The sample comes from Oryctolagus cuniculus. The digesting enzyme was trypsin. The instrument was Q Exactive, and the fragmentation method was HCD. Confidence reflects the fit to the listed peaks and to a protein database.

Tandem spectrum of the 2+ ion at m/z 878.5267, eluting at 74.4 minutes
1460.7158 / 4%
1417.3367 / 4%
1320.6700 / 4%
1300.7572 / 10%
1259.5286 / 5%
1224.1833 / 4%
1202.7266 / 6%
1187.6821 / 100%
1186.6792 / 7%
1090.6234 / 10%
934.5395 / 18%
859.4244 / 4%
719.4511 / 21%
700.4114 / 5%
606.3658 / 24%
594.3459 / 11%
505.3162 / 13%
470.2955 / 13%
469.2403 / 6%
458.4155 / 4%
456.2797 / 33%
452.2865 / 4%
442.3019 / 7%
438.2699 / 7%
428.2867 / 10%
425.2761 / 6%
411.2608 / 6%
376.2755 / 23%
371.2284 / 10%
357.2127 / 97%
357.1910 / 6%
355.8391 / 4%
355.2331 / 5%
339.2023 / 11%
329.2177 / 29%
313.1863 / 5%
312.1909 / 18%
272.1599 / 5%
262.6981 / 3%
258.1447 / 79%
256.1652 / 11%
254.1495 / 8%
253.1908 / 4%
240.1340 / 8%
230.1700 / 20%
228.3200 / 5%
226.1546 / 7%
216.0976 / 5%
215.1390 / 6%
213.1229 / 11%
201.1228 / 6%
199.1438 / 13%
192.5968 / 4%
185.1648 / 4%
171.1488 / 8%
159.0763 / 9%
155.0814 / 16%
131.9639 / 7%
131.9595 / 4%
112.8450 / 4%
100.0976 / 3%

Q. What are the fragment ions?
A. {"155.08": "internal-PG", "159.08": "b2", "171.15": "internal-VV-CO", "199.14": "internal-VV", "215.14": "internal-LT", "216.10": "internal-SQ", "230.17": "whole tag", "240.13": "b3-H2O", "254.15": "internal-PGV", "256.17": "internal-GVV", "258.14": "b3", "329.22": "a4", "339.20": "b4-H2O", "355.23": "internal-GVVV", "357.21": "b4", "376.28": "y1", "428.29": "a5", "438.27": "b5-H2O", "456.28": "b5", "469.24": "internal-PGVSQ", "505.32": "y2", "594.35": "y9++", "606.37": "y3", "719.45": "y4", "934.54": "y6", "1090.62": "y8", "1187.68": "y9", "1300.76": "y10"}

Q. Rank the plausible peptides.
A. TGVVVIPGVSQLTEK(tmt) (prob. 0.99)

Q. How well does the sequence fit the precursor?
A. The calculated value is m/z 878.5245, and the resulting error is +2.5 ppm.

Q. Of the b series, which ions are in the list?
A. b2, b3, b4 and b5.

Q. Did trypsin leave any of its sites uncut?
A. Missed cleavages: none.